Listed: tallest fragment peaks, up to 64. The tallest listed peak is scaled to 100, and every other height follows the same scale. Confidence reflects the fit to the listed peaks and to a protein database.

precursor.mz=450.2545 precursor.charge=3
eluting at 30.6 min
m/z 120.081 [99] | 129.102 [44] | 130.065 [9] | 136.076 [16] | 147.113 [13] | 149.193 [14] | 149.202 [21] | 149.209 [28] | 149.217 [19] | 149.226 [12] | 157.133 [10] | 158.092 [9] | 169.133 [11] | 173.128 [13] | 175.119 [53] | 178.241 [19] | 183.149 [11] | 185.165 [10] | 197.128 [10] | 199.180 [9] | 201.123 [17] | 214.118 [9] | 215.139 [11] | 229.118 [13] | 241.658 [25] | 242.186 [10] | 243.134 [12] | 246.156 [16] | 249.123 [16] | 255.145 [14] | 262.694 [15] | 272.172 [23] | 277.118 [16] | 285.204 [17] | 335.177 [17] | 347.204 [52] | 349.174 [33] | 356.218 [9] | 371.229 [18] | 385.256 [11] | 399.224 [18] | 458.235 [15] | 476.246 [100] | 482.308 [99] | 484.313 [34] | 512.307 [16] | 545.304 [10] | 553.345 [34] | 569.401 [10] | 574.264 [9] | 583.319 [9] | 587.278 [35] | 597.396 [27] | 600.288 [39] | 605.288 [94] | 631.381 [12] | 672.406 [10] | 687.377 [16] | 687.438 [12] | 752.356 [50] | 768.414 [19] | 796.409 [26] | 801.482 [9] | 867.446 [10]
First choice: LKELIFEETAR (strong)
Molecular formula: C61H101N15O19
Matched intensity: 46%
Bond coverage: 9 of 10
Precursor neutral mass: 1347.742 Da
Residues whose order the peaks leave open: L1-K2
Matched peaks:
- 120.081: imm F
- 158.092: y1-NH3
- 175.119: y1
- 215.139: int(EL-CO)
- 242.186: b2
- 243.134: int(EL)
- 246.156: y2
- 249.123: int(FE-CO)
- 277.118: int(FE)
- 347.204: y3
- 356.218: int(ELI)
- 371.229: b3
- 458.235: y4-H2O
- 476.246: y4
- 484.313: b4
- 569.401: a5
- 587.278: y5-H2O
- 597.396: b5
- 605.288: y5
- 752.356: y6

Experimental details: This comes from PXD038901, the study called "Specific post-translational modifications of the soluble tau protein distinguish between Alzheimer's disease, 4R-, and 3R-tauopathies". The sample material stems from Homo sapiens. Experimental condition: material: post mortem brain cortex. The protein sample was treated with trypsin for digestion. Acquisition details: instrument Orbitrap Fusion Lumos, fragmentation HCD.